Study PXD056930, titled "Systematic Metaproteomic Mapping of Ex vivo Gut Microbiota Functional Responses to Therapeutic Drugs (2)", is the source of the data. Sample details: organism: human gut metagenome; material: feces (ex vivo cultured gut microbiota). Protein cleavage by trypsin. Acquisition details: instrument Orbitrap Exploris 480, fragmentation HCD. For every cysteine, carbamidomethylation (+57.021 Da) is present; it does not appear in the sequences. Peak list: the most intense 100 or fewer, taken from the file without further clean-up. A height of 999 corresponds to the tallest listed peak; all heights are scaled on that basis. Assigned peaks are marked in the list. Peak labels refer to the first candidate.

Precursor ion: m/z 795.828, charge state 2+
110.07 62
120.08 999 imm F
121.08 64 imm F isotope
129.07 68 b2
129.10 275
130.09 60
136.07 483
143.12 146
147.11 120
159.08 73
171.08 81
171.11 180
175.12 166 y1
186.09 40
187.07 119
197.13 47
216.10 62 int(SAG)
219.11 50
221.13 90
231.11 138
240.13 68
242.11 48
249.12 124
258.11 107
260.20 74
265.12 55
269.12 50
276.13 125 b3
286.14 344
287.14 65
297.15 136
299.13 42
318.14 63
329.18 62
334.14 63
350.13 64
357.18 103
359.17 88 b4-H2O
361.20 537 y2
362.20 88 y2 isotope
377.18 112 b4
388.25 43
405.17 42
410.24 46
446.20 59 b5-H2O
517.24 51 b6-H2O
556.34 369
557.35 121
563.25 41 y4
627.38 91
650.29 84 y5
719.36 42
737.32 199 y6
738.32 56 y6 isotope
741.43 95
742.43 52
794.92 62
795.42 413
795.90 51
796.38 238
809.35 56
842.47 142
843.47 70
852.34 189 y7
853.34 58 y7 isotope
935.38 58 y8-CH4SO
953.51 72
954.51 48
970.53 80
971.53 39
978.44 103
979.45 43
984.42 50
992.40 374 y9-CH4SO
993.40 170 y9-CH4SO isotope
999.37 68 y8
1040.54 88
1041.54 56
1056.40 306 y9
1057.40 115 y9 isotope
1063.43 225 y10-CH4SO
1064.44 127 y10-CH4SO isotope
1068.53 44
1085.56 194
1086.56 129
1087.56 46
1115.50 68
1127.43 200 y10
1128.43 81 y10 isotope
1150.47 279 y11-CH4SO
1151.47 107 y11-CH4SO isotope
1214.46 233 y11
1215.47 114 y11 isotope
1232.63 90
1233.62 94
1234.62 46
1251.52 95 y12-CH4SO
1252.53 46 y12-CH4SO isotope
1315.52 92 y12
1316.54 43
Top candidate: GAFTSAGM[Oxidation]DSSSDWR 99%
PTMs: oxidation on M8; Calculated monoisotopic mass: 1589.6416 Da; Explained intensity: 46%; Backbone bonds with an ion: 12 of 14; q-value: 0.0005; Precursor neutral mass: 1589.641 Da; Stretches of unproven order: G1-A2, S12-D13